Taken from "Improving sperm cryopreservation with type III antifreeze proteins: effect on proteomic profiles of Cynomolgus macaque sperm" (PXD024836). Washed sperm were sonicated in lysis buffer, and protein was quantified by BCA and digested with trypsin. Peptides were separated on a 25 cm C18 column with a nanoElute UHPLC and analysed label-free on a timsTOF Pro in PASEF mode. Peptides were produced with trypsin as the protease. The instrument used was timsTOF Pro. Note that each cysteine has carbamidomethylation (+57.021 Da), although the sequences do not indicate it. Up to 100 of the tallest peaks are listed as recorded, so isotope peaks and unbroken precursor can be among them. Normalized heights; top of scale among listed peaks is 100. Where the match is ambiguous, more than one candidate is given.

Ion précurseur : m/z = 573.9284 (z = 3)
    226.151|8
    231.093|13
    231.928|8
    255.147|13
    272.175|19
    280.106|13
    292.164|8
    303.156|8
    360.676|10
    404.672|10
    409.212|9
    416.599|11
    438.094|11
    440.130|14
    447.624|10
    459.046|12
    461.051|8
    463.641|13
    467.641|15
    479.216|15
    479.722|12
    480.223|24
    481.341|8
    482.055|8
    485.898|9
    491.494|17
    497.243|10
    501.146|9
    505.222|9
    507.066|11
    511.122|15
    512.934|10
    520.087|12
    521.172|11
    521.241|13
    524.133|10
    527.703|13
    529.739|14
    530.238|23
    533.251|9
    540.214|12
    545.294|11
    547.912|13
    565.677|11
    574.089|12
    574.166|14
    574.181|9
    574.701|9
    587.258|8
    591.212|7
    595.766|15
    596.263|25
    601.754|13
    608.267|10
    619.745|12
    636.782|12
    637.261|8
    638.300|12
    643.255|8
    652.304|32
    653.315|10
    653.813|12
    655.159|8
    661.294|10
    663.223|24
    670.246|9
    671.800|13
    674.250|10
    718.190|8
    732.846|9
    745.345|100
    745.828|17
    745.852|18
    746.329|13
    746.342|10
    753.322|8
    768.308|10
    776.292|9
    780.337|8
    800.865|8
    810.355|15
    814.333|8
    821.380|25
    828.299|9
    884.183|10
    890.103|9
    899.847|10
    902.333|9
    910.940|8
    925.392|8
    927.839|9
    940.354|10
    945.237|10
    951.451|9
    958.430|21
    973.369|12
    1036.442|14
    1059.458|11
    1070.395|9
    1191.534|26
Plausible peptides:
  TEWIMTHEEHHAAK: strong, 90%
Mods: none
Chemical formula: C75H110N22O23S
Cleavages seen: 6 of 13
Measured neutral mass: 1718.763 Da
Order not fixed by the main ion series: T1-E2, E8-K14
Peak labels:
  231.093 b2
  409.212 y4-NH3
  521.241 y9-H2O++
  530.238 y9++
  587.258 y10-NH3++
  595.766 y10++
  652.304 y11++
  661.294 b5
  745.345 y12++
  745.852 y12++ iso1
  800.865 y13-H2O++
  821.380 y7
  958.430 y8